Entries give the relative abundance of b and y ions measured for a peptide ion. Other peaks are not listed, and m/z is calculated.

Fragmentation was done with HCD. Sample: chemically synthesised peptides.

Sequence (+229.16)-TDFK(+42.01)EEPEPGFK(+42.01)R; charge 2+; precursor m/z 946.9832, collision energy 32
175.119|0.320 y1
331.218|0.170 b1
345.224|0.060 y2
446.245|0.690 b2
492.293|0.020 y3
549.314|0.020 y4
593.313|0.150 b3
646.367|1.000 y5
763.419|0.230 b4
775.410|0.020 y6
872.462|0.610 y7
892.461|0.310 b5
1001.505|0.160 y8
1021.504|0.410 b6
1118.557|0.040 b7
1130.548|0.120 y9
1247.599|0.280 b8
1300.653|0.070 y10
1401.674|0.020 b10
1447.722|0.160 y11
1548.742|0.020 b11
1562.749|0.040 y12
1718.848|0.010 b12

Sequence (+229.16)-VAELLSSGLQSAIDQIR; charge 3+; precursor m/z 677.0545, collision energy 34
175.119|0.180 y1
288.203|0.080 y2
329.239|0.050 b1
416.262|0.250 y3
529.318|0.330 b3
531.289|0.330 y4
642.402|1.000 b4
644.373|0.450 y5
715.410|0.360 y6
755.486|0.550 b5
802.442|0.930 y7
842.518|0.220 b6
929.551|0.060 b7
930.500|0.530 y8
986.572|0.600 b8
1043.584|0.060 y9
1099.656|0.170 b9
1100.606|0.130 y10
1187.638|0.070 y11
1274.670|0.060 y12

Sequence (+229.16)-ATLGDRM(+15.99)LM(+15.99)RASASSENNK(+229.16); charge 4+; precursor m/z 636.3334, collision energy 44
301.207|0.440 b1
376.276|0.750 y1
402.255|0.570 b2
422.248|0.440 b6^2+
490.319|0.610 y2
495.766|0.040 b7^2+
515.339|0.360 b3
552.308|0.100 b8^2+
572.361|0.260 b4
604.362|0.940 y3
646.841|0.100 y10^2+
687.387|1.000 b5
703.876|0.030 b10^2+
733.404|0.300 y4
739.394|0.060 b11^2+
820.436|0.290 y5
907.468|0.210 y6
978.505|0.180 y7
1065.537|0.100 y8
1136.574|0.120 y9

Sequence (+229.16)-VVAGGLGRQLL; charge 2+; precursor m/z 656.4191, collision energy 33
132.102|0.040 y1
245.186|0.090 y2
329.239|1.000 b1
373.245|0.040 y3
428.307|0.510 b2
470.301|0.650 b8^2+
499.344|0.280 b3
529.346|0.020 y4
534.330|0.250 b9^2+
556.366|0.090 b4
586.367|0.050 y5
590.872|0.460 b10^2+
613.387|0.150 b5
699.451|0.020 y6
726.471|0.150 b6
756.473|0.040 y7
783.493|0.060 b7
813.494|0.160 y8
884.531|0.250 y9
939.594|0.010 b8
983.600|0.400 y10

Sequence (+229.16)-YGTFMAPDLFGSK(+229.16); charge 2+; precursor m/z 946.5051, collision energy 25
376.276|0.190 y1
393.234|0.260 b1
450.255|0.100 b2
463.308|0.090 y2
496.784|0.020 y7^2+
520.329|0.300 y3
551.303|0.210 b3
667.398|0.160 y4
698.371|0.270 b4
780.482|0.620 y5
829.412|0.470 b5
895.509|0.040 y6
900.449|0.900 b6
992.561|1.000 y7
1063.599|0.410 y8
1112.528|0.510 b8
1194.639|0.220 y9
1225.612|0.090 b9
1341.707|0.140 y10
1372.681|0.120 b10
1429.702|0.030 b11
1442.755|0.050 y11
1499.777|0.160 y12
1516.734|0.040 b12

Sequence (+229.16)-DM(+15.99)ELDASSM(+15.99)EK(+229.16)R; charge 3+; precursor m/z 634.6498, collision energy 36
175.119|0.333 y1
266.692|0.958 y2^2+
331.213|0.125 y3^2+
345.197|0.354 b1
404.731|0.042 y4^2+
448.247|0.042 y5^2+
491.763|0.021 y6^2+
492.233|0.062 b2
527.282|1.000 y7^2+
532.377|0.062 y2
621.275|0.208 b3
641.337|0.083 y9^2+
705.858|0.083 y10^2+
734.359|0.083 b4
849.386|0.438 b5
864.415|0.042 b11^2+
920.423|0.083 b6
1007.455|0.042 b7

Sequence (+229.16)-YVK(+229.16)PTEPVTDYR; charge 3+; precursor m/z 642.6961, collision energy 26
175.119|0.020 y1
338.182|0.580 y2
393.234|0.010 b1
425.284|0.050 b3^2+
588.855|0.110 b6^2+
686.916|0.030 b8^2+
717.893|0.010 y10^2+
737.440|0.010 b9^2+
750.378|0.030 y6
767.427|0.020 y11^2+
794.953|1.000 b10^2+
876.485|0.020 b11^2+
1077.521|0.020 y9

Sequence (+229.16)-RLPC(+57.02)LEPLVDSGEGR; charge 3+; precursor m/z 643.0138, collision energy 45
175.119|0.240 y1
181.095|0.020 y3^2+
193.639|0.160 b1^2+
232.140|0.450 y2
250.181|0.020 b2^2+
298.708|0.150 b3^2+
361.183|0.030 y3
378.723|0.380 b4^2+
386.271|0.210 b1
418.204|0.080 y4
435.265|0.100 b5^2+
499.355|0.050 b2
499.786|0.380 b6^2+
505.237|1.000 y5
548.313|0.340 b7^2+
596.408|0.070 b3
604.855|0.090 b8^2+
620.263|0.270 y6
654.389|0.020 b9^2+
711.902|0.040 b10^2+
719.332|0.230 y7
756.439|0.100 b4
832.416|0.180 y8
869.523|0.050 b5
929.469|0.370 y9
998.565|0.150 b6
1058.511|0.030 y10
1095.618|0.010 b7
1171.595|0.020 y11
1208.702|0.020 b8
1331.626|0.010 y12
1428.679|0.020 y13